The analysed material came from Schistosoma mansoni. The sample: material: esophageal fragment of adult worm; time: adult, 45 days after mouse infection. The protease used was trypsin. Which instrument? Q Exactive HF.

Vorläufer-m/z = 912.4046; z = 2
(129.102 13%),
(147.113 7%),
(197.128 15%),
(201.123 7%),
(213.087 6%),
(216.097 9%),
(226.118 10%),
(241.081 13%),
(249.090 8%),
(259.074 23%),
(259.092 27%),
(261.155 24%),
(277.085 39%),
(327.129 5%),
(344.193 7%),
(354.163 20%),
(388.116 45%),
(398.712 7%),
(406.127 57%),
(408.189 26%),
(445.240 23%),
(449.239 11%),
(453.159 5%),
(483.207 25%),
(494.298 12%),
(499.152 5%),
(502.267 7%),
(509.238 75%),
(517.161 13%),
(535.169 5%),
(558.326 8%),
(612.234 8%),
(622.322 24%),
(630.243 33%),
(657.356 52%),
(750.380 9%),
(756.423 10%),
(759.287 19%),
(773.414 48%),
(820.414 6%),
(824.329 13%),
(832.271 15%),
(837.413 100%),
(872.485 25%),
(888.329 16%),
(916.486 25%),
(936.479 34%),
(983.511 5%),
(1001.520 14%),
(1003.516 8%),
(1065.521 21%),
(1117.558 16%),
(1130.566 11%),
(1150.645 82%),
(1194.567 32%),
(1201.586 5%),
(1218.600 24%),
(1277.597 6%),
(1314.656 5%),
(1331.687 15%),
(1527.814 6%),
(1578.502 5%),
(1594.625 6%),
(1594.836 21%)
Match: [-17.0265]-QLEEM[+15.9949]EEVSQITM[+15.9949]NK
Assignment confidence: 99%
Explained intensity: 60%; Cleavages seen: 12 of 14; Observed mass: 1822.795 Da; Order taken from the database: Q1-E3
Annotation: 129.102: y(1)-18 | 147.113: y(1) | 197.128: a(2) | 261.155: y(2) | 344.193: y(3)-64 | 354.163: b(3) | 388.116: internal EEM[+15.9949]-18 | 406.127: internal EEM[+15.9949] | 408.189: y(3) | 445.240: y(4)-64 | 483.207: b(4) | 509.238: y(4) | 535.169: internal EEM[+15.9949]E | 558.326: y(5)-64 | 612.234: b(5)-18 | 622.322: y(5) | 630.243: b(5) | 750.380: y(6) | 759.287: b(6) | 773.414: y(7)-64 | 824.329: b(7)-64 | 837.413: y(7) | 872.485: y(8)-64 | 888.329: b(7) | 936.479: y(8) | 1001.520: y(9)-64 | 1065.521: y(9) | 1130.566: y(10)-64 | 1194.567: y(10) | 1277.597: y(11)-64
Probable co-eluting peptide: EVVPQQSISQNPVLTNSPLNASTSAR (3+), giving 916.486: y(9) | 1003.516: y(10) | 1117.558: y(11) | 1218.600: y(12) | 1331.687: y(13) | 1527.814: y(15)